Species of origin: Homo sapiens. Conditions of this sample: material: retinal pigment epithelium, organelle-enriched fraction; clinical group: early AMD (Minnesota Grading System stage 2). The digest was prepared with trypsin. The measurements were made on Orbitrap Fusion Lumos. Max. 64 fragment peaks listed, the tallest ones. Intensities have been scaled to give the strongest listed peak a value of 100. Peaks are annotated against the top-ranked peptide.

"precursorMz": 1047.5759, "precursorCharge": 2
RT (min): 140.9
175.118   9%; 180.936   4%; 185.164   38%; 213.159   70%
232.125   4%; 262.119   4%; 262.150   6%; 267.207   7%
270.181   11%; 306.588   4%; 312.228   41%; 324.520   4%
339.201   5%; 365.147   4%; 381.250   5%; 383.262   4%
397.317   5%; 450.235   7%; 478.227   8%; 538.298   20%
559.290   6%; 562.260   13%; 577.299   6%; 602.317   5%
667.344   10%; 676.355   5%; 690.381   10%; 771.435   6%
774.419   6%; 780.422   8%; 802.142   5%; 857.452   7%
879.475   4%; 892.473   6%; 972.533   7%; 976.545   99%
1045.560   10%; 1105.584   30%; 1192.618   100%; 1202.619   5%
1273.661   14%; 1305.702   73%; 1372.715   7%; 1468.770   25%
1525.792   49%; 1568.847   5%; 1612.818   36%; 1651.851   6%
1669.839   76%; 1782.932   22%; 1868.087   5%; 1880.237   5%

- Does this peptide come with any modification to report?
  Nope.

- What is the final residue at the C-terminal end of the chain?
  Arginine, written R.

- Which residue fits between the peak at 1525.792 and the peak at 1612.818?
  Spacing 87.026 -> serine (S), residue mass 87.032.

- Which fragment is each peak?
  1192.62 y10, 976.55 y8, 1669.84 y15, 1305.70 y11, 213.16 b2, 1525.79 y13, 312.23 b3, 185.16 a2, 1612.82 y14, 1105.58 y9, 1468.77 y12, 1782.93 y16, 538.30 y4, 270.18 internal-VLG, 667.34 y5, 175.12 y1, 780.42 y6, 262.15 y2, 771.44 b8-H2O, 602.32 internal-PVLEY, 383.26 internal-LVLG, 365.15 internal-GSGY

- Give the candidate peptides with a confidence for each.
  VLVLGSGYISEPVLEYLSR (99%)

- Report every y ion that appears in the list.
  y1, y2, y4, y5, y6, y8, y9, y10, y11, y12, y13, y14, y15 and y16.

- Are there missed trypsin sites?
  None were missed.

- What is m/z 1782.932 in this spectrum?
  At m/z 1782.932 the ion is y16, which denotes the last 16 residues (LGSGYISEPVLEYLSR), charge 1+.